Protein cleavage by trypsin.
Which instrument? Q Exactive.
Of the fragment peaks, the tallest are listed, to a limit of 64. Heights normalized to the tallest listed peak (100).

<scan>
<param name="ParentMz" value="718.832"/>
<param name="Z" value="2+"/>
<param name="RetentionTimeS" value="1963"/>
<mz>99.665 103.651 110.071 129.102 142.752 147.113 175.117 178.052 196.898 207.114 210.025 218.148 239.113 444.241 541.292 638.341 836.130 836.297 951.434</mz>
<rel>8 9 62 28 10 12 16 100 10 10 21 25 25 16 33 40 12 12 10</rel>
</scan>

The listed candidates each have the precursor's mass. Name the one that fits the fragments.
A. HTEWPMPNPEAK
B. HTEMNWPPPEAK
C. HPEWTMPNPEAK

B

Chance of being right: 99%
Ions assigned: 110.071 (imm(H)) | 129.102 (y1-H2O) | 147.113 (y1) | 218.148 (y2) | 239.113 (b2) | 444.241 (y4) | 541.292 (y5) | 638.341 (y6)